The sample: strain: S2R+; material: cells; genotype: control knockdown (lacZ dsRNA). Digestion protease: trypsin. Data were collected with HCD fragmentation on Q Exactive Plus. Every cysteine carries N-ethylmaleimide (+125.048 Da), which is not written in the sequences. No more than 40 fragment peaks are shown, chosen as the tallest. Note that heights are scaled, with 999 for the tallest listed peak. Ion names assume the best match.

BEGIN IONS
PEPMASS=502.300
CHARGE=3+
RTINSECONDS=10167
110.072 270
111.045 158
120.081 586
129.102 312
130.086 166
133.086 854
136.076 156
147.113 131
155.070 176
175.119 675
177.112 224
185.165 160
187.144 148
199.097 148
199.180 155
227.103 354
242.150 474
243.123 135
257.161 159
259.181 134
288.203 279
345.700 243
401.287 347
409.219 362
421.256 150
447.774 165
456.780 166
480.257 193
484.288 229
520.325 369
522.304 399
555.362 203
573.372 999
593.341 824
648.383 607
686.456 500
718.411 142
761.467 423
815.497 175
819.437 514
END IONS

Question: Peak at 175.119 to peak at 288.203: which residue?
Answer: The spacing of 113.084 matches leucine or isoleucine (L/I), whose residue mass is 113.084.

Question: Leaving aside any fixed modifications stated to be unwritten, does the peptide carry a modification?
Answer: No.

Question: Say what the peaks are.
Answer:
175.12: y_1
288.20: y_2
401.29: y_3
573.37: y_5
686.46: y_6
815.50: y_7
456.78: y_8^2
409.22: b_4
522.30: b_5
593.34: b_6
345.70: b_7^2
819.44: b_8
555.36: y_5-18
447.77: y_8-18^2
227.10: int. PE
110.07: imm. H

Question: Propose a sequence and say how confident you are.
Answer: LSHAIAPELATLLR (99%)

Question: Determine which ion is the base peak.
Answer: For m/z 573.372, the assignment is y_5: the last 5 residues (ATLLR), charge 1+.